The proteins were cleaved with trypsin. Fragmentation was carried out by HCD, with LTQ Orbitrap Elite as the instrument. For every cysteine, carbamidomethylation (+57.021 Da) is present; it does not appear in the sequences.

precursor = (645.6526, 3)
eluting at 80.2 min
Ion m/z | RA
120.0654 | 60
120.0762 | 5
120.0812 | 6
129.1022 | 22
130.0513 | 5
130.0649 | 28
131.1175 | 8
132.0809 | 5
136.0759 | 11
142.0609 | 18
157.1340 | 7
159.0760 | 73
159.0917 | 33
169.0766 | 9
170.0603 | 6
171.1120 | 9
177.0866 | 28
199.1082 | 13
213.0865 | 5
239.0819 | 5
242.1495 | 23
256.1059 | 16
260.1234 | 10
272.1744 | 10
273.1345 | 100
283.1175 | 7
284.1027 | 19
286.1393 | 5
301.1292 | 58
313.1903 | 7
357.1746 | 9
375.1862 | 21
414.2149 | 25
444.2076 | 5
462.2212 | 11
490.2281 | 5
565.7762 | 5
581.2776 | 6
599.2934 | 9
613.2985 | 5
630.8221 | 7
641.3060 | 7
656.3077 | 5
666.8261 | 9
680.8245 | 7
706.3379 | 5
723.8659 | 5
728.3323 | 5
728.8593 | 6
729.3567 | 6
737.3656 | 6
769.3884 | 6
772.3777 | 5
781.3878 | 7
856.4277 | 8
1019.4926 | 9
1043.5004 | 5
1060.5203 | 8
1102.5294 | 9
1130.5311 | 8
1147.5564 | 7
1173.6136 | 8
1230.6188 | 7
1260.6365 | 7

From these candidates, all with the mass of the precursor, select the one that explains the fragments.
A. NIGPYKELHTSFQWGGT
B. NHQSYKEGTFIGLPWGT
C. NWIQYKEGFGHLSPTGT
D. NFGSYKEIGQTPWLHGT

NWIQYKEGFGHLSPTGT, labeled C. Matched b and y fragment ions: 2 for A, 3 for B, 11 for C and 3 for D.

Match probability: 99%
Peak identities: 120.0654 y1; 120.0812 imm. F; 136.0759 imm. Y; 159.0760 y2-H2O; 159.0917 imm. W; 171.1120 internal-PT-CO; 177.0866 y2; 199.1082 internal-PT; 242.1495 internal-IQ; 260.1234 y3-H2O; 273.1345 a2; 283.1175 b2-H2O; 284.1027 b2-NH3; 286.1393 internal-SPT; 301.1292 b2; 357.1746 y4-H2O; 375.1862 y4; 414.2149 b3; 444.2076 y5-H2O; 462.2212 y5; 680.8245 b11 2+; 728.8593 b12-NH3 2+; 729.3567 b12-NH3 2+ isotope; 737.3656 b12 2+; 769.3884 y8; 772.3777 b13-NH3 2+; 1019.4926 b8; 1230.6188 y12